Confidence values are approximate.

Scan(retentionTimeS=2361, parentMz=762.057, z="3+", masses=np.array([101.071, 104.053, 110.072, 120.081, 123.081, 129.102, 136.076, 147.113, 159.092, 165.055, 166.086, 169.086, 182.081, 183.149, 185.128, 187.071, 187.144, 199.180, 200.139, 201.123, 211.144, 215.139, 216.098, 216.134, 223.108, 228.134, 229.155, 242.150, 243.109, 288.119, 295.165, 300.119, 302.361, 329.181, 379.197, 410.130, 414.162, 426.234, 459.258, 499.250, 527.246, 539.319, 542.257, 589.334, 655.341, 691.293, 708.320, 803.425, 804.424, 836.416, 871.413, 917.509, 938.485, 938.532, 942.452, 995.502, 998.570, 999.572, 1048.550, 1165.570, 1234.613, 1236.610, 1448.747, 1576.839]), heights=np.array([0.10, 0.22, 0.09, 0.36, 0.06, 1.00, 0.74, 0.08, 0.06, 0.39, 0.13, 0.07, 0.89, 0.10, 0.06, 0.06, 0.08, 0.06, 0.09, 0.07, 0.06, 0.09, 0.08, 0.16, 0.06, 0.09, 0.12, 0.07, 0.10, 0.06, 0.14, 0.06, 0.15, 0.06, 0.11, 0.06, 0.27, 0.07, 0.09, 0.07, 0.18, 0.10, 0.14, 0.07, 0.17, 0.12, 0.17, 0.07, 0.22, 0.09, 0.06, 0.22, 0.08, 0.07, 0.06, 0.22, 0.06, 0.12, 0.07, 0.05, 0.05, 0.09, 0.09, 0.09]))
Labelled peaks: 182.081: y1 +Y; 295.165: y2 +L; 708.320: y6; 836.416: y7 +K; 1165.570: y10 +DTL; 1236.610: y11 +A; 379.197: b3 +YSK; 589.334: b5 +PI; 804.424: b7 +SQ; 917.509: b8 +L; 459.258: b8^2; 1048.550: b9 +M; 1234.613: b11 +AD; 1448.747: b13 +TL; 1576.839: b14 +K; 938.485: b17^2 +PSD; 995.502: b18^2 +N; 691.293: y6-NH3; 223.108: a2; 183.149: int. PI-CO; 187.071: int. AD; 187.144: int. TL-CO; 200.139: int. NL-CO; 201.123: int. IS; 211.144: int. PI; 215.139: int. TL; 216.098: int. SQ; 216.134: int. SK; 228.134: int. NL; 242.150: int. QL; 288.119: int. ADT; 300.119: int. PSD; 329.181: int. ISQ; 414.162: int. PSDN; 426.234: int. PISQ; 527.246: int. PSDNL; 539.319: int. PISQL; 101.071: imm(Q); 104.053: imm(M); 136.076: imm(Y)
First choice: YSKPISQLMADTLKPSDNLY [high]
Modified residues: none
Formula: C102H162N24O33S
Calculated monoisotopic mass: 2283.1457 Da
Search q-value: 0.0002
Protein: D-alanyl-D-alanine carboxypeptidase (dacB, A0A128MI71)
Residues: 292-311
Organism: Legionella pneumophila
Termini: one end was not made by the enzyme

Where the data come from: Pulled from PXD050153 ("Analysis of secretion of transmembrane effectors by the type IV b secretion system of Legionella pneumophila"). organism=Legionella pneumophila. Digestion of the proteins employed trypsin. The spectra come from Q Exactive, and fragmentation was by HCD.